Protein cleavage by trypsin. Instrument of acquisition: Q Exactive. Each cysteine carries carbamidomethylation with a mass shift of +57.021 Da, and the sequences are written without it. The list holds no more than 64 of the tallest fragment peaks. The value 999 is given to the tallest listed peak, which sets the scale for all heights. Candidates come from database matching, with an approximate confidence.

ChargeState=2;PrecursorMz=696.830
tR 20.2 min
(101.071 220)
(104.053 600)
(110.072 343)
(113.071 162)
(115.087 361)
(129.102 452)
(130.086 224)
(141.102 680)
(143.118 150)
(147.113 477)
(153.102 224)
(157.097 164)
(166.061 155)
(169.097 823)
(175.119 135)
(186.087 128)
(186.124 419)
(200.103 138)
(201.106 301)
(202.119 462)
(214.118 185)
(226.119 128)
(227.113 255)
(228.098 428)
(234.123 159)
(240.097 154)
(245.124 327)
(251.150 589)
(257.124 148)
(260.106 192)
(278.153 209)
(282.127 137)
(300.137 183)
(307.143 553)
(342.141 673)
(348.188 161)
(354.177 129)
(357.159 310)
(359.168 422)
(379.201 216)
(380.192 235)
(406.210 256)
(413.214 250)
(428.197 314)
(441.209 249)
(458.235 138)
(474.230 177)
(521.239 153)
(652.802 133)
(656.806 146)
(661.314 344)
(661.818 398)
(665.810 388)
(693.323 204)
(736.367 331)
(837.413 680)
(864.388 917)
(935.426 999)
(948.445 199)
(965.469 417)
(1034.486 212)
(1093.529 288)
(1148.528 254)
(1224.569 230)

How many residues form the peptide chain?
A total of 12 residues.

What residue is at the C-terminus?
K (lysine).

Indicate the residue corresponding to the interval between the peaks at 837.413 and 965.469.
Measured gap 128.056 versus residue mass 128.059: a match to glutamine (Q).

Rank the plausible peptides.
APMQQTTQQTMK
Probability correct: 0.90

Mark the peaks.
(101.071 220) [Q immonium]
(104.053 600) [M immonium]
(110.072 343) [?]
(113.071 162) [?]
(115.087 361) [?]
(129.102 452) [y1-H2O]
(130.086 224) [y1-NH3]
(141.102 680) [a2]
(143.118 150) [?]
(147.113 477) [y1]
(153.102 224) [?]
(157.097 164) [?]
(166.061 155) [?]
(169.097 823) [b2]
(175.119 135) [?]
(186.087 128) [?]
(186.124 419) [?]
(200.103 138) [?]
(201.106 301) [?]
(202.119 462) [?]
(214.118 185) [?]
(226.119 128) [?]
(227.113 255) [?]
(228.098 428) [?]
(234.123 159) [?]
(240.097 154) [?]
(245.124 327) [?]
(251.150 589) [?]
(257.124 148) [?]
(260.106 192) [?]
(278.153 209) [y2]
(282.127 137) [b3-H2O]
(300.137 183) [b3]
(307.143 553) [?]
(342.141 673) [?]
(348.188 161) [?]
(354.177 129) [?]
(357.159 310) [internal PMQ]
(359.168 422) [?]
(379.201 216) [y3]
(380.192 235) [?]
(406.210 256) [?]
(413.214 250) [?]
(428.197 314) [b4]
(441.209 249) [?]
(458.235 138) [?]
(474.230 177) [y8-H2O^2]
(521.239 153) [?]
(652.802 133) [y11-NH3^2]
(656.806 146) [?]
(661.314 344) [y11^2]
(661.818 398) [y11^2 iso1]
(665.810 388) [?]
(693.323 204) [?]
(736.367 331) [y6]
(837.413 680) [y7]
(864.388 917) [?]
(935.426 999) [?]
(948.445 199) [y8-NH3]
(965.469 417) [y8]
(1034.486 212) [?]
(1093.529 288) [y9]
(1148.528 254) [?]
(1224.569 230) [y10]

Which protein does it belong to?
Plectin b (LOC115567390, A0A671WN31), residues 564 to 575.

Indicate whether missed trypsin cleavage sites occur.
There are none.

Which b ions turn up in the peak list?
b2, b3 and b4.

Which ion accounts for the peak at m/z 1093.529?
m/z 1093.529 corresponds to y9, i.e. the last 9 residues (QQTTQQTMK), charge 1+.